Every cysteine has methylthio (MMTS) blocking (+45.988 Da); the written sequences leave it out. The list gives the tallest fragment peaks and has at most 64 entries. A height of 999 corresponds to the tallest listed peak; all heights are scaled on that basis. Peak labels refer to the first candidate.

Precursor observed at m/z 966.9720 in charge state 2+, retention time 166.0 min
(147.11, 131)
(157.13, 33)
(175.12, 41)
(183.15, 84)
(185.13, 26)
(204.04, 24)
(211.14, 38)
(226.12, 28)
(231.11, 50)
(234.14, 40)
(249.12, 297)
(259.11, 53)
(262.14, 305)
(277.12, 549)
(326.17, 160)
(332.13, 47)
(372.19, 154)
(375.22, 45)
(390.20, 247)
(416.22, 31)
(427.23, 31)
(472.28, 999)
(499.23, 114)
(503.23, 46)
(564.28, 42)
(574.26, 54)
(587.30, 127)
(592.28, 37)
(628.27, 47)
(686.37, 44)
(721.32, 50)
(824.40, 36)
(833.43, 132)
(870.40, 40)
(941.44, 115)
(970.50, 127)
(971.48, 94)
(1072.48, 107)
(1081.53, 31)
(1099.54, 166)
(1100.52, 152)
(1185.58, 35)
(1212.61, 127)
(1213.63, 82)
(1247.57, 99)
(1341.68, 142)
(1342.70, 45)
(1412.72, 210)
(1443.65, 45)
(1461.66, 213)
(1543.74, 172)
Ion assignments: 147.11 (y1 +K) | 262.14 (y2 +D) | 375.22 (y3 +L) | 472.28 (y4 +P) | 587.30 (y5 +D) | 686.37 (y6 +V) | 833.43 (y7 +F) | 970.50 (y8 +H) | 1099.54 (y9 +E) | 1212.61 (y10 +I) | 1341.68 (y11 +E) | 1412.72 (y12 +A) | 1543.74 (y13 +M) | 277.12 (b2 +EF) | 390.20 (b3 +L) | 592.28 (b5 +MA) | 721.32 (b6 +E) | 1247.57 (b10) | 1461.66 (b12 +VD) | 1081.53 (y9-H2O) | 259.11 (b2-H2O) | 372.19 (b3-H2O) | 503.23 (b4-H2O) | 574.26 (b5-H2O) | 1443.65 (b12-H2O) | 249.12 (a2) | 564.28 (a5) | 183.15 (internal-PL-CO) | 211.14 (internal-PL) | 326.17 (internal-DPL) | 332.13 (internal-MAE) | 499.23 (internal-HFVD)
Peptide matches:
1. EFLMAEIEHFVDPLDK | 99%
Mass error: -2.3 ppm; Intensity explained: 83%; Organism: Saccharomyces cerevisiae; Precursor neutral mass: 1931.929 Da; Order not shown by the fragments: E1-F2

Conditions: Origin (species): Saccharomyces cerevisiae. Recorded for this sample: material: whole cell lysate, affinity pulldown eluate; medium: YPD; time: mid-exponential phase. Cleaved with trypsin. The data come from Q Exactive.